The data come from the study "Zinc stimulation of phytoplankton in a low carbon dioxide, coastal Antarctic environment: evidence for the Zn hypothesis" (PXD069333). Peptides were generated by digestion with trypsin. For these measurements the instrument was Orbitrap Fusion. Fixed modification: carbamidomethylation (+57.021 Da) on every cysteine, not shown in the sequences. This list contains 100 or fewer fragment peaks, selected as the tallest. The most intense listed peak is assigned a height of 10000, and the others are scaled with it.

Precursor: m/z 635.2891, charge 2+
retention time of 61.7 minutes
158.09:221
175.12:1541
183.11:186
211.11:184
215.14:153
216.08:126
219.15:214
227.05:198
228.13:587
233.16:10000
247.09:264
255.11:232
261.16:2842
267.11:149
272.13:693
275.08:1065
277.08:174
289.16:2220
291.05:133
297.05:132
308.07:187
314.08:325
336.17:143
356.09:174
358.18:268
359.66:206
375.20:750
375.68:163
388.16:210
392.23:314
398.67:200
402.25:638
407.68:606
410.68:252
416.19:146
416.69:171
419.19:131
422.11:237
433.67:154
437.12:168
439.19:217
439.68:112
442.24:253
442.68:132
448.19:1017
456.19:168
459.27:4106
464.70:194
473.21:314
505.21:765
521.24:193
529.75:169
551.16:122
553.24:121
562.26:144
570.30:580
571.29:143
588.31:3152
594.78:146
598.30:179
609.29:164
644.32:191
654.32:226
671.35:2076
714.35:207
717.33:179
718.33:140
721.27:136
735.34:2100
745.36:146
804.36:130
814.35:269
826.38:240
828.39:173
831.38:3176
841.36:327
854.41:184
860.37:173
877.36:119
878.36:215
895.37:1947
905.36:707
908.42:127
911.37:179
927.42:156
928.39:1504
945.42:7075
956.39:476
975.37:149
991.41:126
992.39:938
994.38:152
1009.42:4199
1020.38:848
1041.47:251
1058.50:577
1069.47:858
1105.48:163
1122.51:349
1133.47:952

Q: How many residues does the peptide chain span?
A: Peptide length = 10 residues.

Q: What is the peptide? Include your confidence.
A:
  FLNCM[+15.9949]EGINR [99%]

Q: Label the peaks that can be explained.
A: y1-NH3 at 158.09 | y1 at 175.12 | int. LN at 228.13 | a2 at 233.16 | int. NC-CO at 247.09 | b2 at 261.16 | y2-NH3 at 272.13 | int. NC at 275.08 | int. M[+15.9949]E at 277.08 | y2 at 289.16 | int. CM[+15.9949] at 308.07 | b3-NH3 at 358.18 | y6-NH3²⁺ at 359.66 | b3 at 375.20 | int. LNC at 388.16 | y3 at 402.25 | y7-CH4SO²⁺ at 416.19 | int. CM[+15.9949]E at 437.12 | y7-H2O²⁺ at 439.19 | y7-NH3²⁺ at 439.68 | y4-NH3 at 442.24 | y7²⁺ at 448.19 | y4 at 459.27 | y8-CH4SO²⁺ at 473.21 | y8²⁺ at 505.21 | int. NCM[+15.9949]E at 551.16 | y9-NH3²⁺ at 553.24 | y5-H2O at 570.30 | y5 at 588.31 | y6-CH4SO at 671.35 | y6-H2O at 717.33 | y6 at 735.34 | y7-CH4SO at 831.38 | y7-H2O at 877.36 | y7-NH3 at 878.36 | y7 at 895.37 | y8-CH4SO at 945.42 | y8-H2O at 991.41 | y8-NH3 at 992.39 | y8 at 1009.42 | y9-CH4SO at 1058.50 | y9-NH3 at 1105.48 | y9 at 1122.51

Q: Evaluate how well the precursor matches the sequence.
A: The mass error is -0.4 ppm, as the calculated m/z is 635.2894.